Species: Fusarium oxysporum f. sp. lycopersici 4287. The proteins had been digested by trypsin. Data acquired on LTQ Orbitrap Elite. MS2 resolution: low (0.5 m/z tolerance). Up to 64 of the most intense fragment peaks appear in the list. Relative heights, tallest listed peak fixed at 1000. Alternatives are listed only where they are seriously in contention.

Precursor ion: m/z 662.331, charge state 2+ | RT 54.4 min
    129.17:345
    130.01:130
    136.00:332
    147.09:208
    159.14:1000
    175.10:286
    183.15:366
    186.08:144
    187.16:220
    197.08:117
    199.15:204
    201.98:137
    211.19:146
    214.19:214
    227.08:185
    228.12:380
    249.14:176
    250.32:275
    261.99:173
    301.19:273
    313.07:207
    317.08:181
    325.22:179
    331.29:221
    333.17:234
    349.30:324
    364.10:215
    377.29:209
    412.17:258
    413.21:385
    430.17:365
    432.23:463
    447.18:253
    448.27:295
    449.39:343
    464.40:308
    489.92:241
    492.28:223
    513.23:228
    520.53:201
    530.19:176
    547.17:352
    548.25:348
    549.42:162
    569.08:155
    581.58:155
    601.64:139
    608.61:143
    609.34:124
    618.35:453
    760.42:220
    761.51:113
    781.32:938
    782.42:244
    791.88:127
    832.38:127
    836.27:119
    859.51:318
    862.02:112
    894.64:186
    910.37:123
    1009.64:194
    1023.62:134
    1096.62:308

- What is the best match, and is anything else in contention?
  * LNSDIYADVASR (99%)

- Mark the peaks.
  m/z 781.32: y7
m/z 432.23: y4
m/z 618.35: y6
m/z 413.21: b4-NH3
m/z 228.12: b2
m/z 430.17: b4
m/z 547.17: y5
m/z 136.00: immonium Y
m/z 1096.62: y10
m/z 175.10: y1
m/z 412.17: b4-H2O
m/z 782.42: y7 iso1
m/z 333.17: y3
m/z 760.42: b7-NH3
m/z 530.19: y5-NH3
m/z 261.99: y2
m/z 211.19: b2-NH3
m/z 761.51: b7-NH3 iso1